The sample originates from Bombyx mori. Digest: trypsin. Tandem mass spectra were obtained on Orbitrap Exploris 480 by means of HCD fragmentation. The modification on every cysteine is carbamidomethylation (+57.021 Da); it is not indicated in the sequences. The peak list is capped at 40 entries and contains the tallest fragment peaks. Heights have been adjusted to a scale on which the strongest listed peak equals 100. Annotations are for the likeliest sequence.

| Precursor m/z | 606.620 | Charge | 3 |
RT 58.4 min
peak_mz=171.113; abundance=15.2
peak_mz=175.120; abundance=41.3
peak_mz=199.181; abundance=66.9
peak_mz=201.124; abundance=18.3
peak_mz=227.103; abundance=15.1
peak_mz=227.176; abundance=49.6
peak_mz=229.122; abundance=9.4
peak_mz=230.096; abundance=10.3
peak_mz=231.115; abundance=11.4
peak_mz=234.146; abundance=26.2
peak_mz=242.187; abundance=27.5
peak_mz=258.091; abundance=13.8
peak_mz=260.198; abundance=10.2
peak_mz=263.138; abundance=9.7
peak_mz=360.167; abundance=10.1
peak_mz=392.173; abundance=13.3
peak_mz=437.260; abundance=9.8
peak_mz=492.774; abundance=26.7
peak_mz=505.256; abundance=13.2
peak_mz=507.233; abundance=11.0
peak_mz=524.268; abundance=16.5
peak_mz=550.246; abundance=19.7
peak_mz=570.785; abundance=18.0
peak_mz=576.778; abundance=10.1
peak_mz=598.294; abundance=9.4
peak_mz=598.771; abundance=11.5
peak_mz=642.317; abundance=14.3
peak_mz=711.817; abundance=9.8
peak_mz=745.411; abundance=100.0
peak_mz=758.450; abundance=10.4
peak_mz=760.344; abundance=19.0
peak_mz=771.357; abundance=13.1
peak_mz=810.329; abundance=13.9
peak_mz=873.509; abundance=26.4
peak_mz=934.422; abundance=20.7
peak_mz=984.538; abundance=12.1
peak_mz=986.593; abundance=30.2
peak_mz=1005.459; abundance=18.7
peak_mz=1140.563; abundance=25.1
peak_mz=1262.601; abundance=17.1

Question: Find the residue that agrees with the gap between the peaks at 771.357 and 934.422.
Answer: A difference of 163.065 is observed; it matches tyrosine (Y), residue mass 163.063.

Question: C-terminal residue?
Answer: Arginine, symbol R.

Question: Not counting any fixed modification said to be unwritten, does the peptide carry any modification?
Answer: No modification to report.

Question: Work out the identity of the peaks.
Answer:
175.120,y1 +R
392.173,y3 +CG
505.256,y4 +I
642.317,y5 +H
771.357,y6 +E
934.422,y7 +Y
1005.459,y8 +A
1262.601,y11 +SGL
711.817,y12++ +C
760.344,y13++ +P
507.233,y13+++
171.113,b2 +IG

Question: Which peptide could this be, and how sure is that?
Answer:
1) IGQPCSGLAYEHICGR 99%